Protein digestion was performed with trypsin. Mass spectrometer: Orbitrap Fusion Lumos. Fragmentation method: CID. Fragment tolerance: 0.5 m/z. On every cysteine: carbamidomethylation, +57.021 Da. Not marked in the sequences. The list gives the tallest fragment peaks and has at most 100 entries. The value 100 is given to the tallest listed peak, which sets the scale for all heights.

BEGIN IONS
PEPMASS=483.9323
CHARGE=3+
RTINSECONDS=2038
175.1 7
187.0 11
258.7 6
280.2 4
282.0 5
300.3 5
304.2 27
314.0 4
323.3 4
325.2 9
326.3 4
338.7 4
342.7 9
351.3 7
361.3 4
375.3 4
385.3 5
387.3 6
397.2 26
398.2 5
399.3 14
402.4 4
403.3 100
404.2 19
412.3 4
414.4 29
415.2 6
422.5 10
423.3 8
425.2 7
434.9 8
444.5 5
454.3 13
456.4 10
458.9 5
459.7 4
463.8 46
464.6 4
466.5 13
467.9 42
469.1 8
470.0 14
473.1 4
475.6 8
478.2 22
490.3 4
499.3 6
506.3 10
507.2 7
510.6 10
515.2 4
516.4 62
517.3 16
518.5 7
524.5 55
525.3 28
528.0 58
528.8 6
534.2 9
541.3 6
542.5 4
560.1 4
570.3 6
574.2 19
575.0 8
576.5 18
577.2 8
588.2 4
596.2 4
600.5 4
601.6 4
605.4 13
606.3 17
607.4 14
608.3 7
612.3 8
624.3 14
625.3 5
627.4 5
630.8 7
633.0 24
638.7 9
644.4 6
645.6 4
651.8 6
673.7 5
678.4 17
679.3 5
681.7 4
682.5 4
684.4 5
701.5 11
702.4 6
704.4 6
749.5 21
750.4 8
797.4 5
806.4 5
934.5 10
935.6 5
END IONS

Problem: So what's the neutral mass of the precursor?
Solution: In daltons, 1448.775, from (m/z − 1.00728) × 3.

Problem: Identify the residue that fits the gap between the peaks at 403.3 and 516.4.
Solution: It works out to 113.1, which fits leucine or isoleucine (L/I) (residue mass 113.1).

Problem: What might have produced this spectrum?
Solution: ADAHLVAAGQLVER (0.99)

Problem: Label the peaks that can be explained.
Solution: 175.1 y1; 187.0 b2; 304.2 y2; 385.3 y3-H2O; 403.3 y3; 404.2 y3+i; 422.5 y8²⁺; 467.9 b10²⁺; 478.2 p-H2O³⁺; 490.3 b5-H2O; 516.4 y4; 517.3 y4+i; 524.5 b11²⁺; 574.2 b12²⁺; 627.4 y5-NH3; 638.7 b13²⁺; 644.4 y5; 678.4 b7; 679.3 b7+i; 701.5 y6; 702.4 y6+i; 749.5 b8; 750.4 b8+i; 934.5 b10; 935.6 b10+i

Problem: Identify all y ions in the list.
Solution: y1, y2, y3, y4, y5, y6 and y8.